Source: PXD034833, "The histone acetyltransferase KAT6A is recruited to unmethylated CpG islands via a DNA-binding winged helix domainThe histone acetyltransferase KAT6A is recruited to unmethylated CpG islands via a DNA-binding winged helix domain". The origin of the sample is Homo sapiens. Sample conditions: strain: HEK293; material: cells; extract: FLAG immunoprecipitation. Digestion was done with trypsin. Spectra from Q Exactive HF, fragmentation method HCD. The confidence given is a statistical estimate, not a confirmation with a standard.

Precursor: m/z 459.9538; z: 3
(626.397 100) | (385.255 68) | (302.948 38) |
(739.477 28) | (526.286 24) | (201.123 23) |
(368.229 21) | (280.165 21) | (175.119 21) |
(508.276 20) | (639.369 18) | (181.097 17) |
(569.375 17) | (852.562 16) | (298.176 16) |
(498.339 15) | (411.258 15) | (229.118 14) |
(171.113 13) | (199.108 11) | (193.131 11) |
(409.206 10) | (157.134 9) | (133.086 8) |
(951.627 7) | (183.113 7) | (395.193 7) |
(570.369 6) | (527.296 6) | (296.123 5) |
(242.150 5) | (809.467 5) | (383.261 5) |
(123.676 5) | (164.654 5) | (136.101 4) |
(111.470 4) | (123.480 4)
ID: IDPTVLLGALPLR, very high
Elemental formula: C64H112N16O17; Error: +0.3 ppm; Share of listed intensity explained: 79%; Bonds covered: 9 of 12; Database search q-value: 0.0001; Protein match: Phosphatidylglycerophosphatase and protein-tyrosine phosphatase 1 (PTPMT1, Q8WUK0); Position in protein: 41-53; Species: Homo sapiens; Residues whose order the peaks leave open: I1-D2, P3-T4, P11-L12
What each peak is: int. LG 171.11; y1 175.12; int. PT-H2O 181.10; y3++ 193.13; int. PT 199.11; a2 201.12; b2 229.12; int. LGA 242.15; a3 298.18; y3-NH3 368.23; int. VLLG 383.26; y3 385.26; b4-H2O 409.21; int. PTVL 411.26; y4 498.34; b5-H2O 508.28; b5 526.29; y5 569.38; y6 626.40; b6 639.37; y7 739.48; b8 809.47; y8 852.56; y9 951.63